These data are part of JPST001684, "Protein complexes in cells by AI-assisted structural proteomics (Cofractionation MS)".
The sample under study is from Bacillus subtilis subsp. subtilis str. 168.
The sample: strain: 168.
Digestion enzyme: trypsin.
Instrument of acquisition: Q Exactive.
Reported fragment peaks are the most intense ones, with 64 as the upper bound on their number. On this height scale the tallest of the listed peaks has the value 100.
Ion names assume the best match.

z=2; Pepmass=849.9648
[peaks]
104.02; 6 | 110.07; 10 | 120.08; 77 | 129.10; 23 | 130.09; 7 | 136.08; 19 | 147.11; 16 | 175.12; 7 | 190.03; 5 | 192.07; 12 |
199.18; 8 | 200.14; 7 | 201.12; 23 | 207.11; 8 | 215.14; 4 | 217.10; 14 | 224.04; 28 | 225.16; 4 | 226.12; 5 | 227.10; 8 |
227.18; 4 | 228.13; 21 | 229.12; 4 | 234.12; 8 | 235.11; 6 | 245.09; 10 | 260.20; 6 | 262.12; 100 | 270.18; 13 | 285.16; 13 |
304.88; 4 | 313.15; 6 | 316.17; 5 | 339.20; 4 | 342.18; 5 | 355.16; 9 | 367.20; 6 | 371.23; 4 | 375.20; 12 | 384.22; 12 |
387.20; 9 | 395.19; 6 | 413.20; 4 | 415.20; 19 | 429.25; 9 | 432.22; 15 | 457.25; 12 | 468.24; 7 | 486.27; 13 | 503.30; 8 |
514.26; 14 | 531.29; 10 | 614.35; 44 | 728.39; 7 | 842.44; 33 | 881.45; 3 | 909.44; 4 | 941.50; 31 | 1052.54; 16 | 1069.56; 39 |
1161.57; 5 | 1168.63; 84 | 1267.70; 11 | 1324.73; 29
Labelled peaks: 147.11 [y1], 260.20 [y2], 614.35 [y5], 728.39 [y6], 842.44 [y7], 941.50 [y8], 1069.56 [y9], 1168.63 [y10], 1267.70 [y11], 1324.73 [y12], 262.12 [b2], 375.20 [b3], 432.22 [b4], 531.29 [b5], 129.10 [y1-H2O], 130.09 [y1-NH3], 371.23 [y3-H2O], 1052.54 [y9-NH3], 245.09 [b2-NH3], 415.20 [b4-NH3], 514.26 [b5-NH3], 234.12 [a2], 503.30 [a5], 200.14 [int NL-CO], 226.12 [int PQ], 228.13 [int NL], 270.18 [int LGV], 285.16 [int NLG], 342.18 [int QVN], 355.16 [int PQE], 384.22 [int NLGV], 468.24 [int PQEL], 120.08 [imm(F)]
What it could be: {"FNLGVVQVNNPQELK": 0.99}
Mods: none
Molecular formula: C76H123N21O23
Theoretical neutral mass: 1697.9101 Da
Error: +2.9 ppm
Bond coverage: 11 of 14
Source protein: Flagellar hook-basal body complex protein FlhP (flhP, P39753)
Location: 180-194
Taxon: Bacillus subtilis